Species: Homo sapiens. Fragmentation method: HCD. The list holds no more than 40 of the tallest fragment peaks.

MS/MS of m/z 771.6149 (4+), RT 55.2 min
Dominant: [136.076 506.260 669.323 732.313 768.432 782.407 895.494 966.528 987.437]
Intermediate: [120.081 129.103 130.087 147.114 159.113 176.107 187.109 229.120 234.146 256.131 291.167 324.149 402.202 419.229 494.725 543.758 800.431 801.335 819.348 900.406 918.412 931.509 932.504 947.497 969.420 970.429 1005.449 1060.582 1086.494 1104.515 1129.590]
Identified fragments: 129.103 [y1-18], 130.087 [y1-17], 136.076 [imm(Y)], 147.114 [y1], 159.113 [SV-28 internal], 187.109 [SV internal], 229.120 [VE internal], 234.146 [y2], 291.167 [y3], 324.149 [b2], 402.202 [y4-17], 419.229 [y4], 506.260 [y5], 543.758 [b10-18^2+], 669.323 [y6], 732.313 [b6], 782.407 [y7], 801.335 [b7-18], 819.348 [b7], 895.494 [y8], 900.406 [b8-18], 918.412 [b8], 966.528 [y9], 969.420 [b17-17^2+], 987.437 [b9-18], 1005.449 [b9], 1086.494 [b10-18], 1104.515 [b10], 1129.590 [y10]
Suggested sequence: HWGSTYSVSVVETDYDQYALLYSQGSK (confidence 0.99)
Molecular formula: C139H199N33O47; Mass error: +3.5 ppm; Explained intensity: 84%; Organism: Homo sapiens; Neutral mass: 3082.430 Da; Stretches of unproven order: H1-W2, G3-Y6, V11-Q17